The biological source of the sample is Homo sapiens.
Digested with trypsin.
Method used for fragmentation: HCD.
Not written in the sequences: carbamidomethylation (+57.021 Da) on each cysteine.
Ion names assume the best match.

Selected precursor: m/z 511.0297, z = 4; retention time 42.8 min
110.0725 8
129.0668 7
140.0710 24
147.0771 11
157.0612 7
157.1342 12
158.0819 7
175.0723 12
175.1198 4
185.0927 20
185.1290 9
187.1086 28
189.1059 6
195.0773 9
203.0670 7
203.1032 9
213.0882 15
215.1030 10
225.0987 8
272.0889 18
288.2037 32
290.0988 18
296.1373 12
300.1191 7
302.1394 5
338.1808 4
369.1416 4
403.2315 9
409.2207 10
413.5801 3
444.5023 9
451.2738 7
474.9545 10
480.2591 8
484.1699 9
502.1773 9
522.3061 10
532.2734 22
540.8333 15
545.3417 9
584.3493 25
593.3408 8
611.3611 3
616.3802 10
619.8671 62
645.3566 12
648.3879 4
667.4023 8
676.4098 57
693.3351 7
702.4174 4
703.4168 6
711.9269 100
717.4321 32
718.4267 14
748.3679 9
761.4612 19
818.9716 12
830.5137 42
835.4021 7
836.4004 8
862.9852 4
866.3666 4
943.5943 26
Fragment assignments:
* 545.34 = y4
* 616.38 = y5
* 717.43 = y6
* 830.51 = y7
* 943.59 = y8
* 540.83 = y9^2+
* 584.35 = y10^2+
* 619.87 = y11^2+
* 413.58 = y11^3+
* 676.41 = y12^2+
* 451.27 = y12^3+
* 711.93 = y13^2+
* 474.95 = y13^3+
* 761.46 = y14^2+
* 818.97 = y15^2+
* 667.40 = y12-H2O^2+
* 703.42 = y13-NH3^2+
* 213.09 = b2-H2O
* 300.12 = b3-H2O
* 502.18 = b5-H2O
* 203.10 = a2
* 147.08 = SS-CO internal
* 157.06 = SS-H2O internal
* 157.13 = AL-CO internal
* 175.07 = SS internal
* 185.13 = AL internal
* 187.11 = DV-CO internal
* 203.07 = SD internal
* 215.10 = DV internal
* 225.10 = SH internal
* 272.09 = SSD-H2O internal
* 290.10 = SSD internal
* 296.14 = ASH internal
* 338.18 = SHI internal
* 409.22 = LASH internal
* 110.07 = H immonium
Candidate sequences:
1. ETSSDVALASHILTALREK [99%]
Formula: C87H149N25O31 | Error: +2.2 ppm | Matched intensity: 71% | Protein: DNA fragmentation factor subunit alpha (DFFA, O00273) | Location: 230-248 | Organism: Homo sapiens | Residues whose order the peaks leave open: E1-S4, L16-K19